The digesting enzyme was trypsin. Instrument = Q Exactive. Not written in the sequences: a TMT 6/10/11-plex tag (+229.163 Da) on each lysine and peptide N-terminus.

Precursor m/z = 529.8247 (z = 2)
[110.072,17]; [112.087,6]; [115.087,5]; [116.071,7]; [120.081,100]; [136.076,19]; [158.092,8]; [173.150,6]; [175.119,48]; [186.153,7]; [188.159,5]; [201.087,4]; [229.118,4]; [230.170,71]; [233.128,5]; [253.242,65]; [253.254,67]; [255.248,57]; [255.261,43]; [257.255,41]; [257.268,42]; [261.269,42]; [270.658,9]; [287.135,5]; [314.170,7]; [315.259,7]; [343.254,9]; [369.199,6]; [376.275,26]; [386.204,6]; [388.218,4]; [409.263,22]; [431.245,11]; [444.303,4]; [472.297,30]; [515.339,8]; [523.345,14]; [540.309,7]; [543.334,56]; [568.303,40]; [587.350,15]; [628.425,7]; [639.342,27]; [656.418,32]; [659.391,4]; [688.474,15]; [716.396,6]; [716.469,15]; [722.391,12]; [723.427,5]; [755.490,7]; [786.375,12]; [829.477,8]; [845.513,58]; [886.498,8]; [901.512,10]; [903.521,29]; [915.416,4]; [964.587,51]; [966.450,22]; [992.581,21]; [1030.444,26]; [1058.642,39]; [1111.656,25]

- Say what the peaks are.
  112.087 imm. R-NH3 | 158.092 y1-NH3 | 175.119 y1 | 230.170 tag ion | 287.135 y2-NH3 | 315.259 a1 | 343.254 b1 | 386.204 y3-NH3 | 444.303 a2 | 472.297 b2 | 515.339 a3 | 543.334 b3 | 587.350 y5 | 628.425 a4 | 656.418 b4 | 716.396 y6 | 755.490 b5 | 1058.642 parent

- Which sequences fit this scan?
  #1 LEAIVER (98%)

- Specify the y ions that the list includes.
  y1, y5 and y6.